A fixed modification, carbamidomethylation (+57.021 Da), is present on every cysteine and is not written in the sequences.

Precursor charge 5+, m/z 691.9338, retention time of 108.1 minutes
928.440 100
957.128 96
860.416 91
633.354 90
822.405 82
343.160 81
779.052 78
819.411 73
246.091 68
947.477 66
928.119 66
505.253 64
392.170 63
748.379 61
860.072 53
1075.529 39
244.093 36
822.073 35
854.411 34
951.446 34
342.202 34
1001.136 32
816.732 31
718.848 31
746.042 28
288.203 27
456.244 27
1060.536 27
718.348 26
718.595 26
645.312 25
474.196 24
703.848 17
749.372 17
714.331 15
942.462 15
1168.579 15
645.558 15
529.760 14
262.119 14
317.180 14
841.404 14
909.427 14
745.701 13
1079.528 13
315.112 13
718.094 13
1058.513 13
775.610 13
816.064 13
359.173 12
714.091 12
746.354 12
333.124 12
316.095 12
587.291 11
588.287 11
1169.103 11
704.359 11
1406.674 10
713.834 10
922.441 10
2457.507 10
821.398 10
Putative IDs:
1. IDINMSGFNETDDLKRAESMLQQADKLGCR 0.99
Modified residues: only the fixed ones
Precursor error: +1.4 ppm
Share of listed intensity explained: 61%
Bond coverage: 16 of 29
From protein: Plastin-3 (PLS3, P13797)
Neutral mass: 3454.633 Da
Order not shown by the fragments: I1-I3, G7-F8, T11-K15, R16-E18, S19-L21, G28-R30
Peak assignments: int(NE) (244.09) | int(NM) (246.09) | int(FN) (262.12) | int(NMS-H2O) (315.11) | y5++ (317.18) | int(NMS) (333.12) | b3+ (342.20) | int(DIN) (343.16) | int(INM) (359.17) | y3+ (392.17) | b4+ (456.24) | y4+ (505.25) | y9-NH3++ (529.76) | b5+ (587.29) | y15+++ (588.29) | y5+ (633.35) | y12++ (703.85) | y6+ (748.38) | y20+++ (779.05) | y7+ (819.41) | y21+++ (822.07) | y21+++ 13C (822.41) | y22+++ (860.07) | y24+++ (928.12) | y8+ (947.48) | y25+++ (957.13) | y9-NH3+ (1058.51) | y9+ (1075.53) | y12+ (1406.67)

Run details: The biological material was derived from Homo sapiens. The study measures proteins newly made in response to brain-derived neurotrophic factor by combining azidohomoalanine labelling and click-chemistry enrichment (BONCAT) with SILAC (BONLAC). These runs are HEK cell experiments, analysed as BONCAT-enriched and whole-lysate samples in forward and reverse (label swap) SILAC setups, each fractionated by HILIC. Recorded for this sample: material: cultured cells; fraction: HILIC fraction 14. The protease here was trypsin. Frag. method: HCD.